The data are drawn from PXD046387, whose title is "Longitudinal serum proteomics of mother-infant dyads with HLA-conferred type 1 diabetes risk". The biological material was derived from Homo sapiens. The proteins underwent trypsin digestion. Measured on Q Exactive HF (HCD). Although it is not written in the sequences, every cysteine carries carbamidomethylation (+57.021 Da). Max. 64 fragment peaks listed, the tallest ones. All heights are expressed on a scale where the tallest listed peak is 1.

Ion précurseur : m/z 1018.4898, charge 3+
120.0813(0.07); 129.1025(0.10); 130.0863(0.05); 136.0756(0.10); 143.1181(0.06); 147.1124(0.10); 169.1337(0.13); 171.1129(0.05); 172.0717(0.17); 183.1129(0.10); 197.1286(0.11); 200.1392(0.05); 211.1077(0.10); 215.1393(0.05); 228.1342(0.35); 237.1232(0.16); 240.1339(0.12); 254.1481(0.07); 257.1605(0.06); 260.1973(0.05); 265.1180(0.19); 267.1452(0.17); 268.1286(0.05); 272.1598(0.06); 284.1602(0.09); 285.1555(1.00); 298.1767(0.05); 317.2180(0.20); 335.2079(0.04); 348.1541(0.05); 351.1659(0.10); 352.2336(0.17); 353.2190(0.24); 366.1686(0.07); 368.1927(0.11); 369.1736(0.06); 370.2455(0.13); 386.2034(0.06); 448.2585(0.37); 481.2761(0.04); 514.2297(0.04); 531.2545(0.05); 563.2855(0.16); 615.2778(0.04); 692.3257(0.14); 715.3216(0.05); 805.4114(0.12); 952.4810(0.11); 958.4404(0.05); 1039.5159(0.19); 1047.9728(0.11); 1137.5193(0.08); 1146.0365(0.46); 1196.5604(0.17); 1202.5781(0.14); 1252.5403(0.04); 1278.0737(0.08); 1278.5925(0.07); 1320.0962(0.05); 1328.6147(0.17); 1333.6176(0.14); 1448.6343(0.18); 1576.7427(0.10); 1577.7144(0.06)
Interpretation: INGITYTPVSSTNEKDMYSFLEDMGLK [0.99]
Elemental formula: C134H209N31O46S2 | Precursor error: +2.2 ppm | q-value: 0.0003 | Protein match: Alpha-2-macroglobulin (A2M, P01023) | Location: 650-676 | Protein's organism: Homo sapiens | Observed mass: 3052.448 Da | Cleavage: one end was not made by the enzyme
Fragment assignments: 147.1124 (y1), 260.1973 (y2), 317.2180 (y3), 448.2585 (y4), 563.2855 (y5), 692.3257 (y6), 805.4114 (y7), 952.4810 (y8), 1039.5159 (y9), 1202.5781 (y10), 1333.6176 (y11), 1448.6343 (y12), 1576.7427 (y13), 1047.9728 (y18++), 1146.0365 (y20++), 1196.5604 (y21++), 1278.0737 (y22++), 1328.6147 (y23++), 228.1342 (b2), 285.1555 (b3), 129.1025 (y1-H2O), 130.0863 (y1-NH3), 1137.5193 (y20-NH3++), 1320.0962 (y23-NH3++), 211.1077 (b2-NH3), 267.1452 (b3-H2O), 268.1286 (b3-NH3), 481.2761 (b5-H2O), 200.1392 (a2), 257.1605 (a3), 143.1181 (GI-CO internal), 169.1337 (PV-CO internal), 171.1129 (GI internal), 172.0717 (NG internal), 197.1286 (PV internal), 215.1393 (IT internal), 237.1232 (TY-CO internal), 254.1481 (GIT-H2O internal), 265.1180 (TY internal), 272.1598 (GIT internal), 284.1602 (PVS internal), 298.1767 (TPV internal), 348.1541 (TYT-H2O internal), 366.1686 (TYT internal), 386.2034 (NGIT internal), 120.0813 (imm(F)), 136.0756 (imm(Y))